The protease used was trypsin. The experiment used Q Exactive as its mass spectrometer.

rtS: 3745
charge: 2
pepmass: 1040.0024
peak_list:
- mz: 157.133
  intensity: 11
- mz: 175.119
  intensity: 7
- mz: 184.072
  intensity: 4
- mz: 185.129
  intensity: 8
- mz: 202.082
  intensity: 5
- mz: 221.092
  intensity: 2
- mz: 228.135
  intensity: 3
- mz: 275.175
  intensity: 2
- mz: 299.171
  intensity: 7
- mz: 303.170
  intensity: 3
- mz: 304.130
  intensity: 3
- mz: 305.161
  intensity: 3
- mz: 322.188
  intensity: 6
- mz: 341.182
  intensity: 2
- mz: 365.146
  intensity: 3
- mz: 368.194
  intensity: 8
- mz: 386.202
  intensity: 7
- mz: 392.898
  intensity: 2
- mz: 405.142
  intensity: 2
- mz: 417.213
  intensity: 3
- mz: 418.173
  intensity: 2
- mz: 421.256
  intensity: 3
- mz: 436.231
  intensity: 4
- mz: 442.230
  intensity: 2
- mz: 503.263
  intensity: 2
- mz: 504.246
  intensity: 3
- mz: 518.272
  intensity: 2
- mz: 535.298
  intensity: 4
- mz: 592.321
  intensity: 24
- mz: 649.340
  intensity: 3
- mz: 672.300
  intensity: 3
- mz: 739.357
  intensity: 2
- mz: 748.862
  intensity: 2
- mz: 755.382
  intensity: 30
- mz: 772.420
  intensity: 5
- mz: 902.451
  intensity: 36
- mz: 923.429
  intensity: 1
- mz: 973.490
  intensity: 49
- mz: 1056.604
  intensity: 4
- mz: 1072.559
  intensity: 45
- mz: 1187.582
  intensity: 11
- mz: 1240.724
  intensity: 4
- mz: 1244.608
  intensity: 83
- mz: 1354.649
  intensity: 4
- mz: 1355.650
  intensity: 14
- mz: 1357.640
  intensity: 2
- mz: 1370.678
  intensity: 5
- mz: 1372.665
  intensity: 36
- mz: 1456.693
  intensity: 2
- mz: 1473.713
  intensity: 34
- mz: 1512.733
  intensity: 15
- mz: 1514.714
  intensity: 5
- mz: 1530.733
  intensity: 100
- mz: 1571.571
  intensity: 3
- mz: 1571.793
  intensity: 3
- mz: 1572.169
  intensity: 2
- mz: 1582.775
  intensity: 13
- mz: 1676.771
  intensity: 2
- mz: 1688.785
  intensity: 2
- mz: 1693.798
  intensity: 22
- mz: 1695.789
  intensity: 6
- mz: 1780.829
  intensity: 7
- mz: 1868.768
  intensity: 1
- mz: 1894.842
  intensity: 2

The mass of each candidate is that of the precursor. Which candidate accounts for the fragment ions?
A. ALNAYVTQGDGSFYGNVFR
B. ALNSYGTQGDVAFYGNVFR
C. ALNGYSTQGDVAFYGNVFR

B, peptide ALNSYGTQGDVAFYGNVFR.

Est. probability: 99%
Annotation: [(157.133, "a2"), (175.119, "y1"), (184.072, "internal NS-H2O"), (185.129, "b2"), (202.082, "internal NS"), (221.092, "internal YG"), (228.135, "internal LN"), (299.171, "b3"), (305.161, "y2-NH3"), (322.188, "y2"), (365.146, "internal NSY"), (368.194, "b4-H2O"), (386.202, "b4"), (421.256, "y3"), (518.272, "y4-NH3"), (535.298, "y4"), (592.321, "y5"), (755.382, "y6"), (902.451, "y7"), (973.490, "y8"), (1072.559, "y9"), (1187.582, "y10"), (1244.608, "y11"), (1354.649, "y12-H2O"), (1355.650, "y12-NH3"), (1372.665, "y12"), (1456.693, "y13-NH3"), (1473.713, "y13"), (1512.733, "y14-H2O"), (1530.733, "y14"), (1676.771, "y15-NH3"), (1693.798, "y15"), (1780.829, "y16")]